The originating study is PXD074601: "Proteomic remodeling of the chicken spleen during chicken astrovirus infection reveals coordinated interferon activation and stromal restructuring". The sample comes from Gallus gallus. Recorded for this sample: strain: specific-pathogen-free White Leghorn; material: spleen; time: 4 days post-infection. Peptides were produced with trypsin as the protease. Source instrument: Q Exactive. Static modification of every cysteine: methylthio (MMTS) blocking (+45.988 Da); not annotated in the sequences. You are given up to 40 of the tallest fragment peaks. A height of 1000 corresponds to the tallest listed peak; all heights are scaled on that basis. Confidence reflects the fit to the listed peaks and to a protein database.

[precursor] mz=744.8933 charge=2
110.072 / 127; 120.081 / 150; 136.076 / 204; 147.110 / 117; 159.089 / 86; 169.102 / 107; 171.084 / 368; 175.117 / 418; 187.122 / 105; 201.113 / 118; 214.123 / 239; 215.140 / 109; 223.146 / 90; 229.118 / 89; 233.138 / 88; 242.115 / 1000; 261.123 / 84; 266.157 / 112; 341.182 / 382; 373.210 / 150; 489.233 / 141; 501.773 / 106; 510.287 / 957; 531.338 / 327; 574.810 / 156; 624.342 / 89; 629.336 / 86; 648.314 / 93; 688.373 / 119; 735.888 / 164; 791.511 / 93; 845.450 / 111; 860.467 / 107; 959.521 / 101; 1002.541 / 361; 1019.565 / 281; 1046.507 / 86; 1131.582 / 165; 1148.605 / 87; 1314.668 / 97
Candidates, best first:
1. (ac)-AGAVEPYLDSLRR | 0.99
Mods: acetylation on the N-terminus
Calculated mass: 1487.7732 Da
Bond coverage: 6 of 12
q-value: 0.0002
Neutral mass: 1487.772 Da
Residues whose order the peaks leave open: G2-A3, P6-D9, S10-R12
Peak identities: 175.12 y1, 531.34 y4, 1019.57 y8, 510.29 y8(2+), 1148.61 y9, 574.81 y9(2+), 624.34 y10(2+), 688.37 y12(2+), 242.12 b3, 341.18 b4, 1314.67 b12, 629.34 y5-17, 1002.54 y8-17, 501.77 y8-17(2+), 1131.58 y9-17, 214.12 a3, 735.89 precursor-18(2+), 229.12 internal-VE, 261.12 internal-PY, 489.23 internal-VEPY, 136.08 Y immonium